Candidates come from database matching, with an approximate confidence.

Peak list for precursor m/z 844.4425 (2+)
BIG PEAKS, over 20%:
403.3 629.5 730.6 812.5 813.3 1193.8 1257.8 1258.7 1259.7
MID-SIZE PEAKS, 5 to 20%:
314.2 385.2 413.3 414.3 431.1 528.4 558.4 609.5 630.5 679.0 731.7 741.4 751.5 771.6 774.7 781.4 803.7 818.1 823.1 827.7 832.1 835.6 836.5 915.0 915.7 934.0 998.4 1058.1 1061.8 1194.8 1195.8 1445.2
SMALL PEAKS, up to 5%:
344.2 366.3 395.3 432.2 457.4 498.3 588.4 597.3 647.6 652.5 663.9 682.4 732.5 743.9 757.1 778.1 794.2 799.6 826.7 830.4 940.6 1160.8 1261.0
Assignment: FPSVPVM(ox)ALTATANPR (prob. 99%)
Calculated mass: 1686.8763 Da; Matched intensity: 54%; Backbone bonds with an ion: 9 of 15; From protein: RecQ-like DNA helicase BLM (BLM, P54132); Precursor neutral mass: 1686.870 Da; Order not shown by the fragments: F1-S3, A8-L9, A13-R16
Fragment ions: y12 1257.8, y12 M+1 1258.7, y6 629.5, y7 730.6, a4 403.3, precursor-H2O 2+ 835.6, y6 M+1 630.5, b7 774.7, y13 2+ 679.0, b4 431.1, y7 M+1 731.7, b8-H2O 827.7, y10 1061.8, y5 558.4, b4-H2O 413.3, b3-H2O 314.2, b6-H2O 609.5, b5 528.4, b4 M+1 432.2, b9-H2O 940.6, y4 457.4, y11 1160.8

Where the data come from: The origin of the sample is Homo sapiens. enzyme=trypsin. Recorded with CID fragmentation (instrument: LTQ Orbitrap Velos). MS2 resolution: low (0.5 m/z tolerance).